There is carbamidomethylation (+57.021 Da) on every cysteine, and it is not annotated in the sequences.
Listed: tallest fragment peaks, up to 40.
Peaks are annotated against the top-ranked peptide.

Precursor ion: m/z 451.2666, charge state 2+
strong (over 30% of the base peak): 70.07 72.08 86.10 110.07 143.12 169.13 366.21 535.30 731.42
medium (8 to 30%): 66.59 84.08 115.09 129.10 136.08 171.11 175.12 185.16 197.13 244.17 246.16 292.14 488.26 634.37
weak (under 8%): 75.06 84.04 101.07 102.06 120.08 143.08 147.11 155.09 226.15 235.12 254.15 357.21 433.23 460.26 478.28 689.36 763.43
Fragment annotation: 147.11 (y1) | 244.17 (y2) | 478.28 (y4) | 535.30 (y5) | 634.37 (y6) | 731.42 (y7) | 366.21 (y7^2) | 171.11 (b2) | 129.10 (y1-H2O) | 226.15 (y2-H2O) | 460.26 (y4-H2O) | 143.12 (a2) | 169.13 (internal PV-CO) | 197.13 (internal PV) | 235.12 (internal PH) | 254.15 (internal PVG) | 292.14 (internal GPH) | 488.26 (internal PVGPH) | 70.07 (imm. P) | 72.08 (imm. V) | 84.08 (imm. K-NH3) | 86.10 (imm. L/I) | 110.07 (imm. H)
Assignment: GIPVGPHPK (very strong, 99%)
Monoisotopic mass: 900.5181 Da | Mass error: +0.6 ppm | Share of listed intensity explained: 85% | Measured neutral mass: 900.519 Da | Residues the ladder does not order: G1-I2, P6-H7

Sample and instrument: The biological material was derived from Myxococcus xanthus DK 1622. The sample: strain: DK1622 derivative. Peptides were produced with trypsin as the protease. The mass spectrometer was Q Exactive.